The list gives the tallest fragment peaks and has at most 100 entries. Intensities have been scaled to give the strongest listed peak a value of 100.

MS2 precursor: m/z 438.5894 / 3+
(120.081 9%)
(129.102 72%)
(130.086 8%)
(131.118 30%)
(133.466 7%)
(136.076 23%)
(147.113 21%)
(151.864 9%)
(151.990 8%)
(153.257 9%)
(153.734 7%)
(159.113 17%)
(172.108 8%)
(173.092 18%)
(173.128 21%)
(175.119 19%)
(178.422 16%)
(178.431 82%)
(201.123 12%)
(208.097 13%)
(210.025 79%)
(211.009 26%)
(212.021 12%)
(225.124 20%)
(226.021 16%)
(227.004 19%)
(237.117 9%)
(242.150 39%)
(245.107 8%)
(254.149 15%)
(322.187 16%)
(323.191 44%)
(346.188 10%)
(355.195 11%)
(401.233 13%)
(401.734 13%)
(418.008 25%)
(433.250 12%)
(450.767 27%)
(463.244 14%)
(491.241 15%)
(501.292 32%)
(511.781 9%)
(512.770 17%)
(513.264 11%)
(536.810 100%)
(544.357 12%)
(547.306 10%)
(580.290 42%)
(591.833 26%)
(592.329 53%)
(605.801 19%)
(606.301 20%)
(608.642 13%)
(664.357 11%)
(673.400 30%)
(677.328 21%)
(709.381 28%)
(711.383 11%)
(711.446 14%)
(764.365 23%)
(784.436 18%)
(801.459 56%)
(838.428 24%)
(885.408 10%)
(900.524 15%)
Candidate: LQATVQELQKR (confidence 99%)
Intensity explained: 32%; Backbone bonds with an ion: 7 of 10; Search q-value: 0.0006; Source protein: Coronin-1A (CORO1A, P31146); Residues: 440-450; Species: Homo sapiens
Peak assignments:
m/z 536.81: y9++
m/z 801.46: y6+
m/z 592.33: y10-NH3++
m/z 242.15: b2+
m/z 501.29: y8++
m/z 673.40: y5+
m/z 450.77: y7++
m/z 591.83: y10-H2O++
m/z 225.12: b2-NH3+
m/z 175.12: y1+
m/z 784.44: y6-NH3+
m/z 900.52: y7+
m/z 401.73: y6++ iso1
m/z 401.23: y6++
m/z 544.36: y4+

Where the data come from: Origin (species): Homo sapiens. Sample details: material: synovial fluid, immunoprecipitated; clinical group: rheumatoid arthritis. Proteolysis was carried out with trypsin. Instrument: Orbitrap Fusion Lumos (fragmentation by HCD).